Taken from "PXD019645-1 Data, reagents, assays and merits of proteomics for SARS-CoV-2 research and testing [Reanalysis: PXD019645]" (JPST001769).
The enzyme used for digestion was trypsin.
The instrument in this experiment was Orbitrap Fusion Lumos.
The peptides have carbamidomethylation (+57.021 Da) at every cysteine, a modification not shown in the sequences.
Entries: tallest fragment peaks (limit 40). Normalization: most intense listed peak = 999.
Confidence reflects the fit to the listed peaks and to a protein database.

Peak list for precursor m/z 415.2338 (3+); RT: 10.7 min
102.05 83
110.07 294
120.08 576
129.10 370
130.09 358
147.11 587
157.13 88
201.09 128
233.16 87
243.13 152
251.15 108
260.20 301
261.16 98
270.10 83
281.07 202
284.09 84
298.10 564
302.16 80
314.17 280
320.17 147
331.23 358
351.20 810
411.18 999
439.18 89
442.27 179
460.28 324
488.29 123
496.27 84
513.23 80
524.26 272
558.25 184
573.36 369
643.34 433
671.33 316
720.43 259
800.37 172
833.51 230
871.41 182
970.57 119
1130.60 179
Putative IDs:
1) LCHLFLEALK	0.99
Mods: only the fixed ones | Calculated monoisotopic mass: 1242.6795 Da | Error: +0.1 ppm | Matched intensity: 80% | Precursor neutral mass: 1242.680 Da | Order taken from the database: none
Peak annotations:
| m/z | ion |
|---|---|
| 102.05 | immonium E |
| 110.07 | immonium H |
| 120.08 | immonium F |
| 129.10 | y1-H2O+ |
| 130.09 | y1-NH3+ |
| 147.11 | y1+ |
| 201.09 | int(EA) |
| 233.16 | int(LF-CO) |
| 243.13 | int(LE) |
| 251.15 | int(HL) |
| 260.20 | y2+ |
| 261.16 | int(LF) |
| 270.10 | int(CH-CO) |
| 298.10 | int(CH) |
| 314.17 | int(LEA) |
| 331.23 | y3+ |
| 411.18 | b3+ |
| 442.27 | y4-H2O+ |
| 460.28 | y4+ |
| 496.27 | a4+ |
| 524.26 | b4+ |
| 558.25 | int(CHLF) |
| 573.36 | y5+ |
| 643.34 | a5+ |
| 671.33 | b5+ |
| 720.43 | y6+ |
| 833.51 | y7+ |
| 970.57 | y8+ |
| 1130.60 | y9+ |